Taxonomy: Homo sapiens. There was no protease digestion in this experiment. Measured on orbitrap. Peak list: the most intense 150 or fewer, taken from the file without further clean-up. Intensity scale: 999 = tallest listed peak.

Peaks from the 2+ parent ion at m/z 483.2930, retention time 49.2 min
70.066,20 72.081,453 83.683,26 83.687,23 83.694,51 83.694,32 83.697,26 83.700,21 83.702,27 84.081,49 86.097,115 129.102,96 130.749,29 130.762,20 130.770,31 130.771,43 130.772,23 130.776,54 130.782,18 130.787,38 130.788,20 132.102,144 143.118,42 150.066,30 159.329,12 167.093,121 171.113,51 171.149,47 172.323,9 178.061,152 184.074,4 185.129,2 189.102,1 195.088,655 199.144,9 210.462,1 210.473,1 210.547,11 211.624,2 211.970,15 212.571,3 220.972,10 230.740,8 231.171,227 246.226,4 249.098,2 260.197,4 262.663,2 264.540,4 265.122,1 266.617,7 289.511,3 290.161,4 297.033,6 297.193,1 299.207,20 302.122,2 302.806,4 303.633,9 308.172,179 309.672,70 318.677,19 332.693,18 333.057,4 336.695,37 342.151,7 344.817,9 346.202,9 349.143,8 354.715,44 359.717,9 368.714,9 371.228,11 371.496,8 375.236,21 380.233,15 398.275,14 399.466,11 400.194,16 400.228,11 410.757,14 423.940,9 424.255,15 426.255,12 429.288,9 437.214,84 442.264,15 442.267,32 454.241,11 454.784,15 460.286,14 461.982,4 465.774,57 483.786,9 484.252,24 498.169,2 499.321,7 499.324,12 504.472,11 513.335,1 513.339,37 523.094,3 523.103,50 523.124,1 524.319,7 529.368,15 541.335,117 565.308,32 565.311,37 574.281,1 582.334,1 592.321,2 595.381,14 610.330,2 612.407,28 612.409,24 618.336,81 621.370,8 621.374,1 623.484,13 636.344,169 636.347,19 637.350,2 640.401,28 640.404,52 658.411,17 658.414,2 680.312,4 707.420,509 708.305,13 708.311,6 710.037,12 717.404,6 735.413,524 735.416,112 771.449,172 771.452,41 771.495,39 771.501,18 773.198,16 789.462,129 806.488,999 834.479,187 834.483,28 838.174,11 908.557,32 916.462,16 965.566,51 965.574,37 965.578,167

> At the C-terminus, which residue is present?
Leucine or isoleucine [L/I].

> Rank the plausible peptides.
GHLEKAVVL - firm

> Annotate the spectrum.
72.08 -> Imm-V, 84.08 -> Imm-K-NH3, 86.10 -> Imm-L/I, 132.10 -> y_1, 167.09 -> a_2, 195.09 -> b_2, 231.17 -> y_2, 290.16 -> b_3-H2O, 299.21 -> internal-KAV, 308.17 -> b_3, 309.67 -> b_6-H2O^2, 318.68 -> b_6^2, 371.23 -> internal-LEK, 398.28 -> internal-KAVV, 437.21 -> b_4, 442.27 -> internal-LEKA, 454.78 -> y_8^2, 529.37 -> y_5, 565.31 -> b_5, 618.34 -> b_6-H2O, 636.35 -> b_6, 637.35 -> b_6 iso1, 640.40 -> y_6-H2O, 658.41 -> y_6, 707.42 -> a_7, 717.40 -> b_7-H2O, 735.41 -> b_7, 771.50 -> y_7, 806.49 -> a_8, 834.48 -> b_8, 908.56 -> y_8, 965.58 -> precursor

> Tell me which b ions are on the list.
b2, b3, b4, b5, b6, b7 and b8.